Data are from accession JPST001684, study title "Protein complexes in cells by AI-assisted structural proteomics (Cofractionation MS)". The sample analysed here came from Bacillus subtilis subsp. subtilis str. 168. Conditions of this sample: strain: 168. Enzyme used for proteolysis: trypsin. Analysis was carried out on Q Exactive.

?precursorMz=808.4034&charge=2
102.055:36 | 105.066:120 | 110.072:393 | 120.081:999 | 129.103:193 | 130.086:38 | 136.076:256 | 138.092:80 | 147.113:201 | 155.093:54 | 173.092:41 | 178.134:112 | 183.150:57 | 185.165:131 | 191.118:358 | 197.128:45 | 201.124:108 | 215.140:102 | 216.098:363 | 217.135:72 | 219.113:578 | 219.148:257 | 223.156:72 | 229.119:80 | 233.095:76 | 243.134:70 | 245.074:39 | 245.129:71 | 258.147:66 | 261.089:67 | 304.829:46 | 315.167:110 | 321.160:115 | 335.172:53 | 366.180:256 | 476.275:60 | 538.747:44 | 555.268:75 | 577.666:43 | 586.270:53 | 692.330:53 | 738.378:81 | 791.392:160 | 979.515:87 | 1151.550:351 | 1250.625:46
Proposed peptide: AFFVGDAVADFSLEK (secure, 99%)
Mods: none | Elemental formula: C76H110N16O23 | Calculated monoisotopic mass: 1614.7930 Da | Precursor error: -0.4 ppm | Species: Bacillus subtilis | Observed mass: 1614.792 Da
Annotated peaks:
102.055  Imm-E
120.081  Imm-F
129.103  y1-18
130.086  y1-17
147.113  y1
191.118  a2
201.124  SL internal
215.140  LE-28 internal
219.113  b2
243.134  LE internal
258.147  y2-18
366.180  b3
476.275  y4
738.378  y6
791.392  y7-18
979.515  y9
1151.550  y11
1250.625  y12